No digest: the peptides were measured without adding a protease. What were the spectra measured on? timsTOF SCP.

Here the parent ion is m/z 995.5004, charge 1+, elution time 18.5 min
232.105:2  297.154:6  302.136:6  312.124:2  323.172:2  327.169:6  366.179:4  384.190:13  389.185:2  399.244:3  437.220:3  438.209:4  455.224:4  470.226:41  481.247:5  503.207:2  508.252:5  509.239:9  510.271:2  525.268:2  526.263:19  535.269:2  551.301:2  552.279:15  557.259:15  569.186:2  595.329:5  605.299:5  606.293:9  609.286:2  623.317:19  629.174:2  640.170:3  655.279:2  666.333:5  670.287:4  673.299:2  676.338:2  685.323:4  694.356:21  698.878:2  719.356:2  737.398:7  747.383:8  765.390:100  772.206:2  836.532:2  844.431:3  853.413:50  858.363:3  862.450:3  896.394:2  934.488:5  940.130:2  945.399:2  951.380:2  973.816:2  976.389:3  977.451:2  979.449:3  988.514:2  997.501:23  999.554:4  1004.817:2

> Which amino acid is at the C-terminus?
Aspartate, symbol D.

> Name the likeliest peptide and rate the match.
AAPAQSPAAPD
Posterior probability: 0.90
Close rivals: -

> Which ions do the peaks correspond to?
765.390 b9, 853.413 y9, 470.226 y5, 694.356 b8, 526.263 b6, 623.317 b7, 552.279 int PAQSPA, 557.259 y6, 384.190 int PAQS, 509.239 b6-NH3, 606.293 b7-NH3, 747.383 b9-H2O, 737.398 a9, 297.154 int PAQ, 327.169 int SPAA, 302.136 y3, 508.252 b6-H2O, 481.247 int PAQSP, 595.329 a7, 605.299 b7-H2O, 685.323 y7, 862.450 b10, 844.431 b10-H2O, 676.338 b8-H2O

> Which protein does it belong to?
Serine beta-lactamase-like protein LACTB, mitochondrial (LACTB, P83111), residues 63 to 73.